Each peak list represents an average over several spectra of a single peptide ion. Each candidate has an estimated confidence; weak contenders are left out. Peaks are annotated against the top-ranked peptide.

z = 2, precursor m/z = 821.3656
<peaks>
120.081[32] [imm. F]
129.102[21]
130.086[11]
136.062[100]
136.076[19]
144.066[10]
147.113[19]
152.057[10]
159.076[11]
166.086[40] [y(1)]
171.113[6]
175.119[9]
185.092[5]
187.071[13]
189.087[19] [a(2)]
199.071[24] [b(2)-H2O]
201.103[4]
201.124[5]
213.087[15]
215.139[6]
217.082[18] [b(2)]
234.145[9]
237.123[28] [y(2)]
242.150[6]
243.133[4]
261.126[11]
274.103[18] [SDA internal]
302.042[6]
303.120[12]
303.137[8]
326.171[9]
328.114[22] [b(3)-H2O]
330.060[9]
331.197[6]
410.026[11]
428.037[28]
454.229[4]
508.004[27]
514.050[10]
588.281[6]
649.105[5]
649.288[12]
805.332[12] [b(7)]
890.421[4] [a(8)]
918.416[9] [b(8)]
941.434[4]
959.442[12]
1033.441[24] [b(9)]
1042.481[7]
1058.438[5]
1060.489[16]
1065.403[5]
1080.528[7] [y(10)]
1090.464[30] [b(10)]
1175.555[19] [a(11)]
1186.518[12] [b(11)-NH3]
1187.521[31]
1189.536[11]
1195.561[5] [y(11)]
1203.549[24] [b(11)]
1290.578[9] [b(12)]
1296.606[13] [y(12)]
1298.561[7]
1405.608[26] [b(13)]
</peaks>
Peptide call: DTETDSRLDGLSDAF
Match probability: 99%
Mods: none | Intensity explained: 42% | Bonds covered: 12 of 14 | From protein: Succinate dehydrogenase iron-sulfur subunit (sdhB, P07014)

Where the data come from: The origin of the sample is Escherichia coli. Fragmentation: HCD.